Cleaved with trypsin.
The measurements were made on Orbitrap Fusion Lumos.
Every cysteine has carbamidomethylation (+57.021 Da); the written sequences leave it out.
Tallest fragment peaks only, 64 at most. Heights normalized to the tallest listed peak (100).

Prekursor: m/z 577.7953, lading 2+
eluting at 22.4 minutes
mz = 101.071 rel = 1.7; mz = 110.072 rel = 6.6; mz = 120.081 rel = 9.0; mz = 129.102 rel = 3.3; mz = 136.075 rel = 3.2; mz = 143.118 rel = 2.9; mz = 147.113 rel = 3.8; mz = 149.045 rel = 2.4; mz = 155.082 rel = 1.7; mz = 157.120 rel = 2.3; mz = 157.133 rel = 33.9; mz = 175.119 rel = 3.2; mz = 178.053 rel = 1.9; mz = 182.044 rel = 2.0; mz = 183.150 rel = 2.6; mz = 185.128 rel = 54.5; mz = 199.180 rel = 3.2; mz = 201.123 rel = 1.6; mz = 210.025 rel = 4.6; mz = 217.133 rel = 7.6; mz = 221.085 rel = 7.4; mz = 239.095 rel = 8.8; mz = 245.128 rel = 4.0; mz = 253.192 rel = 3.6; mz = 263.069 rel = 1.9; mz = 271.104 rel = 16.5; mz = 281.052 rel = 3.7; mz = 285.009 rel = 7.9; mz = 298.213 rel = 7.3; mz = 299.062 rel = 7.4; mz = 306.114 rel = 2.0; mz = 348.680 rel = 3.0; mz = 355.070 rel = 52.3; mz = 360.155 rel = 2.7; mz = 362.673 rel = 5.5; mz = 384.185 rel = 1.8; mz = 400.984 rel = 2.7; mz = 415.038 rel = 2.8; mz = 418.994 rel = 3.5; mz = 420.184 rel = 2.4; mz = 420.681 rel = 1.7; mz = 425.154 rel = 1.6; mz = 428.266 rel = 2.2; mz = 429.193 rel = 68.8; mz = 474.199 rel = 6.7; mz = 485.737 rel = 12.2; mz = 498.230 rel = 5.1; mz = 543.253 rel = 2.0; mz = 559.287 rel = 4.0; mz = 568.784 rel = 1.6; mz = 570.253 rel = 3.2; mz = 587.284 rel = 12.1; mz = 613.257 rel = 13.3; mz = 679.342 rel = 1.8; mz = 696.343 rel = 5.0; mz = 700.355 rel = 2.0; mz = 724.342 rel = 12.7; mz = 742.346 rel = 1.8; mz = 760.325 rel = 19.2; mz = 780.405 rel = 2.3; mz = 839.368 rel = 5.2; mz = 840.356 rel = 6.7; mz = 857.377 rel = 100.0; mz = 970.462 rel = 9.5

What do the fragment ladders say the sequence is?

The precursor sits at m/z 577.7953 with charge 2+, so the neutral mass is 1153.576 Da.

y series from the C-terminal end, starting value H2O + H+ (19.018):
y2 271.104: +252.086 = possibly D + H
y3 384.185: +113.081 = L/I
y4 498.230: +114.045 = N
y5 613.257: +115.027 = D
y6 760.325: +147.068 = F
y7 857.377: +97.052 = P
y8 970.462: +113.085 = L/I
Last y ion to whole peptide (MH+): 184.12 = possibly A + L/I

b fragments, read from the N-terminus, starting with one proton (1.007):
b2 185.128: +184.121 = possibly A + L/I
b3 298.213: +113.085 = L/I

That gives {184.121}LPFDNL{252.086}; these steps do not settle the rest. Read L as L or I.

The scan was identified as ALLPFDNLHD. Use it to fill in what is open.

The gap of 184.121 is AL, calculated 184.121.
The gap of 252.086 is HD, calculated 252.086.
Calculated mass 1153.577 Da; observed 1153.576 Da.

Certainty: 0.99
Fragment annotation: {"110.072": "imm. H", "120.081": "imm. F", "157.133": "a2", "185.128": "b2", "217.133": "internal-PF-CO", "245.128": "internal-PF", "271.104": "y2", "298.213": "b3", "360.155": "internal-PFD", "384.185": "y3", "420.184": "y7-H2O++", "420.681": "y7-NH3++", "429.193": "y7++", "474.199": "internal-PFDN", "485.737": "y8++", "498.230": "y4", "568.784": "prec-H2O++", "587.284": "internal-PFDNL", "613.257": "y5", "724.342": "internal-PFDNLH", "760.325": "y6", "839.368": "y7-H2O", "840.356": "y7-NH3", "857.377": "y7", "970.462": "y8"}